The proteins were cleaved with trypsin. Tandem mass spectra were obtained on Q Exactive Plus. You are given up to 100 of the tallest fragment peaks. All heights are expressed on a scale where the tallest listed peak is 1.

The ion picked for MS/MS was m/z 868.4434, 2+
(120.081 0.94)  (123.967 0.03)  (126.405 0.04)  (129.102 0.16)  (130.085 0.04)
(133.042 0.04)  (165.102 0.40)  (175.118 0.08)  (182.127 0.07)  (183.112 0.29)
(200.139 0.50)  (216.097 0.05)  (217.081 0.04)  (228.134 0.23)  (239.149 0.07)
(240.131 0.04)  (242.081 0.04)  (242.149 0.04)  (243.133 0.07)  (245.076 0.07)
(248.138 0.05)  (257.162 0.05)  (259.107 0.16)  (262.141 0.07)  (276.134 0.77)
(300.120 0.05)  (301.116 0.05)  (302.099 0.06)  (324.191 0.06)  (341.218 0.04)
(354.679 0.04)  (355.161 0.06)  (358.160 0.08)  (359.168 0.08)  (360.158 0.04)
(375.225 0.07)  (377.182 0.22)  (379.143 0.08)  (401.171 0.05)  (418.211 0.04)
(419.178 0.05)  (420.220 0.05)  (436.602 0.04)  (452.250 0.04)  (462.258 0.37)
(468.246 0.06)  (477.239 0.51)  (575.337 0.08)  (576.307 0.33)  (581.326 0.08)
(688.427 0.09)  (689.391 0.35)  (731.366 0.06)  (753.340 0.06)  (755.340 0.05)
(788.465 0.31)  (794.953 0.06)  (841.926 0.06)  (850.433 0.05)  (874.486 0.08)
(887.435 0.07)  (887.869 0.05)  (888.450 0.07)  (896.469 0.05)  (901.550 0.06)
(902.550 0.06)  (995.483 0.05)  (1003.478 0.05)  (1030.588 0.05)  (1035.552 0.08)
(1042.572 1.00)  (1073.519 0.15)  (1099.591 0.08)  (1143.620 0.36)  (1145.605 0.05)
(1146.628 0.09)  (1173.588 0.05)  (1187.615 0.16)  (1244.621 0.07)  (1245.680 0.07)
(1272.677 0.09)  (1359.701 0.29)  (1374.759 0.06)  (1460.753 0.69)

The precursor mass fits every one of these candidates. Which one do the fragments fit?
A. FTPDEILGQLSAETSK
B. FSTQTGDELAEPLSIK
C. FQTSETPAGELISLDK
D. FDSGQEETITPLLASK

Answer: C
Looking at matched b and y ions, we get 1 for A, 1 for B, 13 for C and 0 for D.

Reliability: 99%
Ion assignments: 120.081 imm(F), 129.102 y1-18, 130.085 y1-17, 217.081 internal SE, 243.133 internal EL, 248.138 a2, 259.107 b2-17, 262.141 y2, 276.134 b2, 355.161 internal PAGE, 359.168 b3-18, 360.158 b3-17, 375.225 y3, 377.182 b3, 419.178 internal TSET, 462.258 y4, 468.246 internal PAGEL, 575.337 y5, 581.326 internal PAGELI, 688.427 y6, 874.486 y8, 1042.572 y10, 1143.620 y11, 1272.677 y12, 1359.701 y13, 1460.753 y14
Further peaks fit a co-eluting peptide: QVLEDADLQKSQVDEIVLVGGSTR (3+), giving 175.118 y1, 228.134 b2, 341.218 b3, 420.220 y4, 477.239 y5, 576.307 y6, 689.391 y7, 788.465 y8, 901.550 y9, 1030.588 y10